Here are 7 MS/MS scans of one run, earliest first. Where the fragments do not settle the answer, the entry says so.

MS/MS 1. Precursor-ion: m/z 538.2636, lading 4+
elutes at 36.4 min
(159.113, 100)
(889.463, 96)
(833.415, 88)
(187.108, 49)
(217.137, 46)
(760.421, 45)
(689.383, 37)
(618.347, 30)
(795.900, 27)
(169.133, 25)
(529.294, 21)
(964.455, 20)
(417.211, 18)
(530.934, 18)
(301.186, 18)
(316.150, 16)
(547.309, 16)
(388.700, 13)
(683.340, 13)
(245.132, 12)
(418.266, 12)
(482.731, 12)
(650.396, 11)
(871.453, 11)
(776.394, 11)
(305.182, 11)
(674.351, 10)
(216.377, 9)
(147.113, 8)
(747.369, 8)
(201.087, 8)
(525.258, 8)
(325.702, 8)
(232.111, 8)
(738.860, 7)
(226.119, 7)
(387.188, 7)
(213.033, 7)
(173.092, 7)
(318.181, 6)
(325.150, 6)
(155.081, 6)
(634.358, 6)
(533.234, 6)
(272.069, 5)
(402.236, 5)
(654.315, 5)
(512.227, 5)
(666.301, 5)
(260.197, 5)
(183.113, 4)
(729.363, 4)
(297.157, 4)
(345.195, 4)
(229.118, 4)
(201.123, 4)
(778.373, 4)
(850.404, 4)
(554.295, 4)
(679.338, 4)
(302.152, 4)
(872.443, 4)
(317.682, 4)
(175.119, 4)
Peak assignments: 147.11 -> y1 | 260.20 -> y2 | 554.30 -> y9(2+) | 683.34 -> y11(2+) | 747.37 -> y12(2+) | 795.90 -> y13(2+) | 530.93 -> y13(3+) | 173.09 -> b2 | 738.86 -> y12-NH3(2+) | 155.08 -> b2-H2O
Putative peptide: ATQC[Carbamidomethyl]VPQEEIRDDNPHLK (confidence 0.90)
PTMs: carbamidomethylation on C4; Elemental formula: C89H144N28O32S; Calculated monoisotopic mass: 2149.0222 Da
Probably mixed in: SVEAAAELSAK, charge 2, m/z 538.29; its peaks: 187.11 -> b2 | 305.18 -> y3 | 316.15 -> b3 | 387.19 -> b4 | 418.27 -> y4 | 547.31 -> y5 | 618.35 -> y6 | 689.38 -> y7 | 760.42 -> y8 | 889.46 -> y9

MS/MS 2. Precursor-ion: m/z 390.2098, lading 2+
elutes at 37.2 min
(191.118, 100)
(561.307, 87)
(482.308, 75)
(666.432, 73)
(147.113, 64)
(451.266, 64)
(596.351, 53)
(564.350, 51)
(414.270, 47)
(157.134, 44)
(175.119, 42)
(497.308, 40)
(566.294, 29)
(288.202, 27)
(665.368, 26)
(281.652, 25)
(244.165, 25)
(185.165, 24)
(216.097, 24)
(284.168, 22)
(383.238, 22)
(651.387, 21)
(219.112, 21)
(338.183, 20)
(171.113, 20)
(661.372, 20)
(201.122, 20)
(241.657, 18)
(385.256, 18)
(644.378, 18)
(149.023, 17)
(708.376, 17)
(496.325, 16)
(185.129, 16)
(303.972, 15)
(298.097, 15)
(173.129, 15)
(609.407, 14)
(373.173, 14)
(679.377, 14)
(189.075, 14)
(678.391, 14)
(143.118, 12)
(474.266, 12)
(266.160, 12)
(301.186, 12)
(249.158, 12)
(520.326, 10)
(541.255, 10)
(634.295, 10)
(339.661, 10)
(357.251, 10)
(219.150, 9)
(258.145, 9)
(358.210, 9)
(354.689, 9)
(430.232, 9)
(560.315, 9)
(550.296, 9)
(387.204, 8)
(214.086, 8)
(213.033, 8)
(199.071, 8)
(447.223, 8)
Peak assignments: 147.11 -> y1 | 357.25 -> y3 | 414.27 -> y4 | 561.31 -> y5 | 708.38 -> y6 | 354.69 -> y6(2+) | 219.11 -> b2 | 497.31 -> y5-CH4SO | 644.38 -> y6-CH4SO | 191.12 -> a2 | 358.21 -> precursor-CH4SO(2+)
Putative peptide: AFM[Oxidation]GPLK (confidence 0.99)
PTMs: oxidation on M3; Elemental formula: C36H58N8O9S; Calculated monoisotopic mass: 778.4047 Da

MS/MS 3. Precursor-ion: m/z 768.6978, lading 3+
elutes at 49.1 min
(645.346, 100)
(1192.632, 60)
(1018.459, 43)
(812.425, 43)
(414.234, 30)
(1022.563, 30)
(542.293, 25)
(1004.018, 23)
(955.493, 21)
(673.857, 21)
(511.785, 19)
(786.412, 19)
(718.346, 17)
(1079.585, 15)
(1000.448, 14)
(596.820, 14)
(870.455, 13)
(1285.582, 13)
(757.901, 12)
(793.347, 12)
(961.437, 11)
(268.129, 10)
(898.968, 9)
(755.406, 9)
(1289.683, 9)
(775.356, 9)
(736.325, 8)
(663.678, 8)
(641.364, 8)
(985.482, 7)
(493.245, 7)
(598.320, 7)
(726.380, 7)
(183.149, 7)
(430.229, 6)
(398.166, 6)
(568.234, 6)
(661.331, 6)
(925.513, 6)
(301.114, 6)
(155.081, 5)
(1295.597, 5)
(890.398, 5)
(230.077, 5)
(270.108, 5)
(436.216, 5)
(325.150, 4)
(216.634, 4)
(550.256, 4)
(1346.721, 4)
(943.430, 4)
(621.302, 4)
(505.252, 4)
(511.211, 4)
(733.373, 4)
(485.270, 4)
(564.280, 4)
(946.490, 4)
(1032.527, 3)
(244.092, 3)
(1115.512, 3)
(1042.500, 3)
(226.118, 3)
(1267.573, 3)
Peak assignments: 430.23 -> y4 | 598.32 -> y6 | 726.38 -> y8 | 505.25 -> y11(2+) | 230.08 -> b2 | 1295.60 -> b13 | 325.15 -> b3-H2O
Putative peptide: DNLVDTHSADLGGPGEGAPAPGEK (confidence 0.60)

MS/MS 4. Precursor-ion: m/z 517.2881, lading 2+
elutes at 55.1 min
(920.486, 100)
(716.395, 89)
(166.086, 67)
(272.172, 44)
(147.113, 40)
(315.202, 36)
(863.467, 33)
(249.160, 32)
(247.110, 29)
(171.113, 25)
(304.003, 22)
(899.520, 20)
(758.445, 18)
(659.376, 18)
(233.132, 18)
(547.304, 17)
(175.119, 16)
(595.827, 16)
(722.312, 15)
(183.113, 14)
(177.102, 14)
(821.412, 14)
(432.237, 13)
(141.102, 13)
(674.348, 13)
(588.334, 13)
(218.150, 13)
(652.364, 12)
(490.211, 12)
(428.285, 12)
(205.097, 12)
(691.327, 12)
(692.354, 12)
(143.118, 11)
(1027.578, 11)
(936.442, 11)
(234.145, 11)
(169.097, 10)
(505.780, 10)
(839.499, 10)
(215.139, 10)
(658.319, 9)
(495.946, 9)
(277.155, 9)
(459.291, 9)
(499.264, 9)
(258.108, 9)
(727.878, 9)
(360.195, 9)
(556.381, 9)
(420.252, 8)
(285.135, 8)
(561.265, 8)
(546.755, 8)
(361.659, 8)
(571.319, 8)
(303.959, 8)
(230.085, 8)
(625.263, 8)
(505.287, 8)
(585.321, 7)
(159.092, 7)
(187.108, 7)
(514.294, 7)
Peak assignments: 147.11 -> y1 | 218.15 -> y2 | 459.29 -> y4 | 588.33 -> y5 | 659.38 -> y6 | 716.40 -> y7 | 863.47 -> y8 | 432.24 -> y8(2+) | 920.49 -> y9 | 171.11 -> b2 | 143.12 -> a2 | 258.11 -> internal-GAE
Putative peptide: IGFGAEQLAK (confidence 0.99)
PTMs: none; Elemental formula: C47H76N12O14; Calculated monoisotopic mass: 1032.5604 Da

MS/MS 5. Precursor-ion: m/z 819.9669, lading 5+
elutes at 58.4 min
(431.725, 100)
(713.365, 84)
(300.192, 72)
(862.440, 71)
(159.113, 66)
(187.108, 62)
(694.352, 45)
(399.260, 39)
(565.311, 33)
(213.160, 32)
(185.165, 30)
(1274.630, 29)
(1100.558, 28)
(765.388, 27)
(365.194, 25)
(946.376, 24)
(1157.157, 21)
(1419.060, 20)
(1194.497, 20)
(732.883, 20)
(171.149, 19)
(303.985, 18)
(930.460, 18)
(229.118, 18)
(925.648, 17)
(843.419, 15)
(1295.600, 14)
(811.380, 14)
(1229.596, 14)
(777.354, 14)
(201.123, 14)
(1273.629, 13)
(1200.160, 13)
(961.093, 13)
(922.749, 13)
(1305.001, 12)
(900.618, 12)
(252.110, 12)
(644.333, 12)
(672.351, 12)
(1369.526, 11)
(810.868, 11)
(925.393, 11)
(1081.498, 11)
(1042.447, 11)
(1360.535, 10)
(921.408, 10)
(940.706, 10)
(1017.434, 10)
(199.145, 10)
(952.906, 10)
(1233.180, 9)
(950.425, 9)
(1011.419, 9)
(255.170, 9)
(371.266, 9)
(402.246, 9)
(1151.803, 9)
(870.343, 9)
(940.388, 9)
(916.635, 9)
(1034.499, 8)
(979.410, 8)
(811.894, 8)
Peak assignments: 402.25 -> y3 | 565.31 -> y4 | 694.35 -> y5 | 765.39 -> y6 | 862.44 -> y7 | 431.73 -> y7(2+) | 1034.50 -> y9 | 1295.60 -> y12 | 921.41 -> y18(2+) | 922.75 -> y26(3+) | 961.09 -> y27(3+) | 1042.45 -> y29(3+) | 1157.16 -> y32(3+) | 1200.16 -> y33(3+) | 1233.18 -> y34(3+) | 187.11 -> b2 | 300.19 -> b3 | 399.26 -> b4 | 159.11 -> a2 | 371.27 -> a4 | 171.15 -> internal-VV-CO | 185.17 -> internal-VI-CO | 199.15 -> internal-VV | 201.12 -> internal-VE-CO | 213.16 -> internal-VI | 229.12 -> internal-VE
Putative peptide: SVIVVEDDNDEDGDDLLHHHHGSHAGSSSGDPAEYNLR (confidence 0.90)
PTMs: none; Elemental formula: C169H251N53O67; Calculated monoisotopic mass: 4094.7863 Da

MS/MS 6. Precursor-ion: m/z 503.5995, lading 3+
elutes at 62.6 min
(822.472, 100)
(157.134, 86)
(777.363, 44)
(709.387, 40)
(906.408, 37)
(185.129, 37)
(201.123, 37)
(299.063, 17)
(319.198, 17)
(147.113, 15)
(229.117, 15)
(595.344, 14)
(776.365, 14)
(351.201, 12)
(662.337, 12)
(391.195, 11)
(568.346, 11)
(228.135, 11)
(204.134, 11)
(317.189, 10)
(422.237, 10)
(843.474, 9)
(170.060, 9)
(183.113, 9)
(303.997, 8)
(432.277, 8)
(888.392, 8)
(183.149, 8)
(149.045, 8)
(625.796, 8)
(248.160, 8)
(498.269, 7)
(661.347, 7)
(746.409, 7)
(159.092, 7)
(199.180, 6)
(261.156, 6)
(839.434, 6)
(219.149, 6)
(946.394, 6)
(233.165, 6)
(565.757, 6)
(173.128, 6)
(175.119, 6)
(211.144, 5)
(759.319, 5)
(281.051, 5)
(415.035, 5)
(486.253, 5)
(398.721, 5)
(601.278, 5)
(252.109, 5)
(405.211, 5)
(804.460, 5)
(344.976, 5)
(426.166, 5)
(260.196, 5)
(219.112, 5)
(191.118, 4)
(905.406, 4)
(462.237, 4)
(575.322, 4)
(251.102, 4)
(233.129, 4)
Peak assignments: 147.11 -> y1 | 261.16 -> y2 | 839.43 -> y7 | 159.09 -> imm W
Putative peptide: WELIQAQELHNK (confidence 0.90)
PTMs: none; Elemental formula: C68H105N19O20; Calculated monoisotopic mass: 1507.7783 Da
Probably mixed in: AILNYIATK, charge 2, m/z 503.80; its peaks: 185.13 -> b2 | 248.16 -> y2 | 319.20 -> y3 | 575.32 -> b5 | 595.34 -> y5 | 709.39 -> y6 | 822.47 -> y7

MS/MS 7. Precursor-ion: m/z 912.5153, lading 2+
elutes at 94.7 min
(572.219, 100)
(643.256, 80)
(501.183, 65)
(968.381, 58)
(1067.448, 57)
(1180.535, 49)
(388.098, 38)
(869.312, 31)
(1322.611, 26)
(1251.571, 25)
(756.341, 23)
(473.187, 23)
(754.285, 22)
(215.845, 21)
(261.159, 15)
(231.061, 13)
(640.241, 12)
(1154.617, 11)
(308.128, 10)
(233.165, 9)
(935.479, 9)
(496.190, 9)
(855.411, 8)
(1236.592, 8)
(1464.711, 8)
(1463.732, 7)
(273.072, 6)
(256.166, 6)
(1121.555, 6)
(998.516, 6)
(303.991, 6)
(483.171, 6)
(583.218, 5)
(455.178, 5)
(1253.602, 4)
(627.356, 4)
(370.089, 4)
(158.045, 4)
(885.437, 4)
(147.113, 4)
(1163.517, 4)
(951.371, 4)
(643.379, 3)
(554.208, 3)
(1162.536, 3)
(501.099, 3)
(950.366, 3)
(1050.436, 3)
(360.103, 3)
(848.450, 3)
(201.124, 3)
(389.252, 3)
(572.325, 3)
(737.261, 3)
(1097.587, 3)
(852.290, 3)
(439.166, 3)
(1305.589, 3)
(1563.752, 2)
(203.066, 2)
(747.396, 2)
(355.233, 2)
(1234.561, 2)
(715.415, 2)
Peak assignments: 627.36 -> y6 | 885.44 -> y8 | 998.52 -> y9 | 1097.59 -> y10 | 1154.62 -> y11 | 256.17 -> b3
Putative peptide: AAILTTVGVLEEPLGNAR (confidence 0.90)
PTMs: none; Elemental formula: C80H138N22O26; Calculated monoisotopic mass: 1823.0153 Da
Probably mixed in: LFVGGLDWSTTQETLR, charge 2, m/z 911.97; its peaks: 261.16 -> b2 | 389.25 -> y3 | 747.40 -> y6 | 935.48 -> y8 | 1121.56 -> y9

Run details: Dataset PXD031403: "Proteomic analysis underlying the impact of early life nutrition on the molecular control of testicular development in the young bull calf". Sample organism: Bos taurus. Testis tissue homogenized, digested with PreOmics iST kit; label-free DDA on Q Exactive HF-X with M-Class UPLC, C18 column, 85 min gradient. Sample conditions: material: testes parenchyma. Cleavage enzyme: trypsin. Fragmentation mode: HCD.